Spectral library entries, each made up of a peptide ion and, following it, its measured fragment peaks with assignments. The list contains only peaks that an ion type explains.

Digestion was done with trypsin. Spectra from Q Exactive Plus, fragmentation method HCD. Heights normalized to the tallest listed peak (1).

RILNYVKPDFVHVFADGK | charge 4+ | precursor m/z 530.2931
887.544, 0.354 = b7; 773.388, 0.272 = y7; 759.447, 1.000 = b6; 742.410, 0.326 = b12++ iso1; 741.909, 0.293 = b12++; 731.452, 0.617 = a6; 695.345, 0.203 = int(PDFVHV); 680.350, 0.098 = y12++;
673.380, 0.302 = b11++; 660.379, 0.958 = b5; 643.354, 0.094 = b5-NH3; 636.332, 0.368 = y6; 632.385, 0.477 = a5; 624.343, 0.110 = b10++ iso1; 623.847, 0.095 = b10++; 616.302, 0.274 = y11++;
596.277, 0.192 = int(PDFVH); 550.314, 0.124 = b9++; 537.264, 0.529 = y5; 497.318, 0.708 = b4; 495.277, 0.250 = b12+++ iso1; 494.942, 0.244 = b12+++; 459.220, 0.134 = int(PDFV); 390.196, 0.279 = y4;
387.197, 0.149 = y7++; 384.200, 0.096 = int(FVH); 383.273, 0.139 = b3; 360.153, 0.367 = int(PDF); 319.160, 0.463 = y3; 301.150, 0.093 = y3-H2O; 249.158, 0.102 = b4++; 237.134, 0.141 = int(VH);
213.086, 0.314 = int(PD); 209.139, 0.100 = int(VH-CO); 204.133, 0.924 = y2; 187.107, 0.109 = y2-NH3; 186.122, 0.157 = y2-H2O; 147.112, 0.307 = y1
Match probability: 0.99

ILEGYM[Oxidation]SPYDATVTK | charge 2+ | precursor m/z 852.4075
1477.637, 0.104 = y13; 1348.613, 0.180 = y12; 1284.604, 0.131 = y12-CH4SO; 1128.524, 0.264 = y10; 1064.526, 0.203 = y10-CH4SO; 981.481, 0.888 = y9; 963.476, 0.141 = y9-H2O; 894.450, 1.000 = y8;
843.420, 0.175 = b8-CH4SO; 634.337, 0.513 = y6; 519.312, 0.537 = y5; 448.275, 0.174 = y4; 447.188, 0.108 = int(PYDA); 350.134, 0.148 = int(EGY); 300.154, 0.154 = int(LEG); 248.159, 0.460 = y2;
243.132, 0.196 = int(LE); 230.149, 0.124 = y2-H2O; 227.174, 0.555 = b2; 215.137, 0.131 = int(LE-CO); 201.122, 0.163 = int(TV); 199.179, 0.934 = a2; 147.112, 0.453 = y1; 136.075, 0.625 = immonium Y;
130.085, 0.242 = y1-NH3; 129.102, 0.572 = y1-H2O
Match probability: 0.90

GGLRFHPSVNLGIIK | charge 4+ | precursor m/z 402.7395
668.357, 1.000 = b6; 640.364, 0.201 = a6; 543.386, 0.110 = y5; 533.278, 0.396 = b10++; 467.253, 0.271 = b9-H2O++; 430.300, 0.410 = y4; 426.724, 0.407 = b8++; 417.719, 0.620 = b8-H2O++;
398.201, 0.218 = int(PSVN); 384.231, 0.071 = b4; 383.210, 0.082 = b7++; 373.280, 0.263 = y3; 334.683, 0.108 = b6++; 284.195, 0.084 = int(LGI); 260.195, 0.696 = y2; 242.185, 0.081 = y2-H2O;
227.174, 0.123 = int(II); 199.179, 0.221 = int(II-CO); 187.143, 0.088 = y3++; 187.106, 0.058 = int(SV); 185.092, 0.122 = int(PS); 171.112, 0.158 = int(GL); 167.080, 0.070 = int(PS-H2O); 159.112, 0.058 = int(SV-CO);
157.096, 0.083 = int(PS-CO); 147.112, 0.977 = y1; 143.117, 0.220 = int(GL-CO); 130.086, 0.503 = y1-NH3; 129.102, 0.764 = y1-H2O; 120.080, 0.656 = immonium F
Match probability: 0.99

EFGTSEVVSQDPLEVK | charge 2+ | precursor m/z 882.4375
1329.685, 0.224 = y12; 1242.651, 0.149 = y11; 1113.610, 0.317 = y10; 1014.542, 0.634 = y9; 915.474, 0.774 = y8; 828.444, 0.091 = y7; 811.419, 0.077 = y7-NH3; 750.325, 0.082 = b7;
732.313, 0.129 = b7-H2O; 700.385, 0.168 = y6; 651.253, 0.053 = b6; 633.245, 0.115 = b6-H2O; 585.358, 1.000 = y5; 504.205, 0.087 = b5-H2O; 439.255, 0.099 = int(PLEV); 417.174, 0.287 = b4-H2O;
375.221, 0.069 = y3; 357.211, 0.077 = y3-H2O; 340.185, 0.157 = int(PLE); 334.138, 0.057 = b3; 277.117, 0.074 = b2; 259.108, 0.216 = b2-H2O; 249.122, 0.252 = a2; 246.180, 0.170 = y2;
229.117, 0.054 = int(EV); 217.081, 0.094 = int(SE); 211.143, 0.070 = int(PL); 201.123, 0.069 = int(EV-CO); 199.070, 0.064 = int(SE-H2O); 183.148, 0.071 = int(PL-CO); 159.075, 0.087 = int(GT); 147.112, 0.230 = y1;
131.081, 0.124 = int(GT-CO); 130.086, 0.128 = y1-NH3; 129.102, 0.280 = y1-H2O
Match probability: 0.99

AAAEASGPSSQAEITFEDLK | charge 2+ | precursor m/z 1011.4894
1679.812, 0.210 = y16; 1608.775, 0.743 = y15; 1522.740, 0.670 = y14 iso1; 1521.741, 0.647 = y14; 1464.715, 0.882 = y13; 1446.718, 0.108 = y13-H2O; 1367.664, 0.175 = y12; 1280.634, 0.413 = y11;
1193.596, 0.193 = y10; 1176.572, 0.145 = y10-NH3; 1065.544, 0.593 = y9; 994.503, 0.591 = y8; 977.477, 0.105 = y8-NH3; 865.463, 0.474 = y7; 752.379, 1.000 = y6; 732.866, 0.139 = y13++;
651.335, 0.423 = y5; 600.262, 0.102 = int(PSSQAE); 558.251, 0.174 = b7; 540.240, 0.192 = b7-H2O; 504.263, 0.270 = y4; 493.191, 0.152 = int(TFED); 483.216, 0.106 = b6-H2O; 414.195, 0.178 = b5;
386.203, 0.106 = a5; 375.223, 0.275 = y3; 343.159, 0.561 = b4; 329.144, 0.099 = int(QAE); 325.149, 0.180 = b4-H2O; 315.166, 0.178 = a4; 272.123, 0.765 = int(AAE); 260.196, 0.413 = y2;
242.112, 0.131 = int(SGP); 216.096, 0.101 = int(SQ); 214.117, 0.581 = b3; 201.086, 0.618 = int(AE); 200.101, 0.103 = int(QA); 173.090, 0.104 = int(AE-CO); 147.112, 0.308 = y1; 143.081, 0.368 = b2
Match probability: 0.99